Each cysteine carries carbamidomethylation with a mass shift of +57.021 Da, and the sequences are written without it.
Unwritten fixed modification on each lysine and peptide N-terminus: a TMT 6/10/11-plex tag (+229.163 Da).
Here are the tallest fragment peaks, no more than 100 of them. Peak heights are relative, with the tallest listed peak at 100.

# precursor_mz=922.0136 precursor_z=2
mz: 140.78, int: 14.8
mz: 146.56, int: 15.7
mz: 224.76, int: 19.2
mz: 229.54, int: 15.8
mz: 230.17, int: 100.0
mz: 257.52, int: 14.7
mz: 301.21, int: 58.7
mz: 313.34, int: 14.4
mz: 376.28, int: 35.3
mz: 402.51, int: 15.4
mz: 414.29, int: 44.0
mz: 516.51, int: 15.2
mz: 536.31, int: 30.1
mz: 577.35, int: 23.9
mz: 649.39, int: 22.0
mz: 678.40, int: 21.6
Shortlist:
1) AIYTAMNTVLCK (confident, 99%)
Mods: only the fixed ones; Molecular formula: C76[13C]8H141N17[15N]2O22S2; Monoisotopic mass: 1842.0149 Da; Precursor mass error: -1.2 ppm; Intensity explained: 73%; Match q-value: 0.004; Protein: Acyl-CoA dehydrogenase family member 10 (ACAD10, Q6JQN1); Order not fixed by the main ion series: A5-V9
Matched peaks: {"y1 +K": 376.28, "y2 +C": 536.31, "y3 +L": 649.39, "b1 +A": 301.21, "b2 +I": 414.29, "b3 +Y": 577.35, "b4 +T": 678.40, "tag ion": 230.17}

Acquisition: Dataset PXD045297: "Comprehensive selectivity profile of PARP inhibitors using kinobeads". The sample was obtained from Homo sapiens. The sample: material: lysate mix of HEK293, K-562, HepG2 cells and placenta; method: kinobeads pull-down, TMT labelled. The proteins were cleaved with trypsin.